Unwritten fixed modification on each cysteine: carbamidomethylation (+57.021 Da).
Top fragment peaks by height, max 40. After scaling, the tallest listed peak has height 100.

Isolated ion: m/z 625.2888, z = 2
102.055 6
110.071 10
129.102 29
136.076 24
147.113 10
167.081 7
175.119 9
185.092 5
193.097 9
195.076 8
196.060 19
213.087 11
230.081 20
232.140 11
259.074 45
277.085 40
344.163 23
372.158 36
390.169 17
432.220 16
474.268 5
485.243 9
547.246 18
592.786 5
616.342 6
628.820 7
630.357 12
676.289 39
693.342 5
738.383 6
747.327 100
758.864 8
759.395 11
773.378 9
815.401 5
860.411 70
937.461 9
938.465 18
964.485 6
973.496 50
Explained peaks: y1 (175.119) | y2 (232.140) | y4 (432.220) | y5 (547.246) | y6 (676.289) | y7 (747.327) | y8 (860.411) | y9 (973.496) | b2 (277.085) | b3 (390.169) | b2-CH4SO (213.087) | b2-H2O (259.074) | b3-H2O (372.158) | b4-H2O (485.243) | a1 (102.055)
What it could be:
- EM(ox)ILAEDAEGR, high
Modified residues: oxidation on M2; Matched intensity: 63%; Bonds covered: 8 of 10; Measured neutral mass: 1248.563 Da

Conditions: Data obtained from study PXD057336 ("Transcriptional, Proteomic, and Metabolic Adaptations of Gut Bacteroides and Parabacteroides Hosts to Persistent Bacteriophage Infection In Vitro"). Enzymatic digestion was performed using trypsin. Recorded with HCD fragmentation (instrument: Orbitrap Exploris 480).